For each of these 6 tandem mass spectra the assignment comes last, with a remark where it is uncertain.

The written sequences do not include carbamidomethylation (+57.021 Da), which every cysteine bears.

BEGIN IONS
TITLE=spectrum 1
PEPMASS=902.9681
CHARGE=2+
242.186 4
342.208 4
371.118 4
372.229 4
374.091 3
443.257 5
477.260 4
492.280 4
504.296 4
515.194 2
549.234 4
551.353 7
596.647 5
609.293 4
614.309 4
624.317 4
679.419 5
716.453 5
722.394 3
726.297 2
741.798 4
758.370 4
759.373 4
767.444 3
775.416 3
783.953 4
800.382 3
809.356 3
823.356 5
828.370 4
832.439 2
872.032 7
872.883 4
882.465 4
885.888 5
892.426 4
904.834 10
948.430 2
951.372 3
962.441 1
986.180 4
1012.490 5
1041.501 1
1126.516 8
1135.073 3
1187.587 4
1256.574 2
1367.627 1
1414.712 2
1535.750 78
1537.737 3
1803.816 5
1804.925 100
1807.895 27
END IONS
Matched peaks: no assignments
Peptide candidates: none found

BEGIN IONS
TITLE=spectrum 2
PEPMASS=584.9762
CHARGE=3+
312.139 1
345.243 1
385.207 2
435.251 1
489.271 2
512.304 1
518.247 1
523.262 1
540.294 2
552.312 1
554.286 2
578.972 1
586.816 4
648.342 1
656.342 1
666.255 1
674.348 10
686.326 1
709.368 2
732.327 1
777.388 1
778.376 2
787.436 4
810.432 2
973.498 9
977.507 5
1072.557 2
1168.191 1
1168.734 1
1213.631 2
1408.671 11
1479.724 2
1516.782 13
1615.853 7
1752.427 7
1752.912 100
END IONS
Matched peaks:
345.243	y3
648.342	y6
777.388	y7
977.507	y8
1213.631	y10
709.368	y12²⁺
1516.782	y13
1615.853	y14
540.294	b5
1408.671	b12
512.304	a5
578.972	prec-H2O³⁺
1752.912	prec
Peptide candidates:
- HVVFGHVK[Lactyl]EGMDVVK [0.90]

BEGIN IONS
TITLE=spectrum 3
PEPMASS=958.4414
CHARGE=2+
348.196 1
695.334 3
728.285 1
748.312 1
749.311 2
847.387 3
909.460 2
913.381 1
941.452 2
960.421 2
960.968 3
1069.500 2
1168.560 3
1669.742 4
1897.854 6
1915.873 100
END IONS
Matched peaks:
695.334	y6
909.460	y7
1069.500	y8
1168.560	y9
1669.742	y13
748.312	b6
847.387	b7
348.196	a3
1915.873	prec
Peptide candidates:
- FVEDQEVCK[hydroxyisobutyryl]NYAEAK [0.40]

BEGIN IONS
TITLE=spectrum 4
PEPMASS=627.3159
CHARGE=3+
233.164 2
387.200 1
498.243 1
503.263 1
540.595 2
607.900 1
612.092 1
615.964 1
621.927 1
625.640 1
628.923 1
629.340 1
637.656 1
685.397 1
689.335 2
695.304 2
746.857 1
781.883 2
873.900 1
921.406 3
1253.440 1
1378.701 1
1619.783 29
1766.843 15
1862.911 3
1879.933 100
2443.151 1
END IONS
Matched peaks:
695.304	y6
921.406	y8
689.335	y11²⁺
781.883	y13²⁺
1619.783	y14
540.595	y14³⁺
1766.843	y15
503.263	b5
233.164	a2
1879.933	prec
Peptide candidates:
- IFGANK[hydroxyisobutyryl]NKPEDYQGGR [0.35]
- IFGANKNK[hydroxyisobutyryl]PEDYQGGR [0.05]

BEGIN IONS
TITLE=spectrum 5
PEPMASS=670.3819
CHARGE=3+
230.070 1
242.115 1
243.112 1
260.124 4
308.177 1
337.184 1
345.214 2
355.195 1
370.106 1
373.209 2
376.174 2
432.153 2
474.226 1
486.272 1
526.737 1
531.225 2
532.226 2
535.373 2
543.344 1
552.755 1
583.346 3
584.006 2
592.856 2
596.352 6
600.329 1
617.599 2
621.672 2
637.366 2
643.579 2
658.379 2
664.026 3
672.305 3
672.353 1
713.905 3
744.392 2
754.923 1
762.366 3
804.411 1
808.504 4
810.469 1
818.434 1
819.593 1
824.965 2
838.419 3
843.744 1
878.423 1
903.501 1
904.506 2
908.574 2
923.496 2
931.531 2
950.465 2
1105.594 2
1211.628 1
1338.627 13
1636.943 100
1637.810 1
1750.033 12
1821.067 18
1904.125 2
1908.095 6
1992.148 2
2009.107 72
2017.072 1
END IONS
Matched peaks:
308.177	y4²⁺
592.856	y10²⁺
713.905	y12²⁺
1636.943	y14
1750.033	y15
1821.067	y16
1908.095	y17
260.124	b3
373.209	b4
583.346	b6
242.115	b3-H2O
355.195	b4-H2O
345.214	a4
243.112	int(NQ)
637.366	int(PINQIA)
Peptide candidates:
- TSALPINQIAAVSKRPEK[hydroxyisobutyryl] [0.30]
- TSALPINQIAAVSK[hydroxyisobutyryl]RPEK [0.05]

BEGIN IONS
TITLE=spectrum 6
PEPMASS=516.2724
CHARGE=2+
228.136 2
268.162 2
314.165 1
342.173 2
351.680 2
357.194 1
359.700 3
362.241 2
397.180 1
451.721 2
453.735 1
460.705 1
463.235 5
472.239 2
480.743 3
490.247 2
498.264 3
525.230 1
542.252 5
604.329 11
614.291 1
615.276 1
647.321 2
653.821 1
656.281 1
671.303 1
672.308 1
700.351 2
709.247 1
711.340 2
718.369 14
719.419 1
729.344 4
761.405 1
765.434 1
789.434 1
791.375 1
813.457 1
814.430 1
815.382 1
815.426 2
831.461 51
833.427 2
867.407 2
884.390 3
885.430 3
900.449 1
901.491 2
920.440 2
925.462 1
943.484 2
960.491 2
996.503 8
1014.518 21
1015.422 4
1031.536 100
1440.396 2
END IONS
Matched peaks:
604.329	y4
718.369	y5
831.461	y6
960.491	y7
542.252	b5
671.303	b6
885.430	b7
700.351	y5-H2O
813.457	y6-H2O
814.430	y6-NH3
943.484	y7-NH3
472.239	y7-NH3²⁺
525.230	b5-NH3
867.407	b7-H2O
1031.536	prec
Peptide candidates:
- AELNNEK[hydroxyisobutyryl]K [0.85]

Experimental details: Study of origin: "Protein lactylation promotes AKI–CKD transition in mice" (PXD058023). Organism of origin: Mus musculus. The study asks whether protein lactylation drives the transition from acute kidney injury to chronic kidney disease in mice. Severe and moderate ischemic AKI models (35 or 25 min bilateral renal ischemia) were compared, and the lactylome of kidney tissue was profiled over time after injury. The enzyme used for digestion was trypsin. Data were collected on timsTOF Pro. These are deconvoluted peaks, so an ion of higher charge, the precursor included, can appear at its 1+ m/z.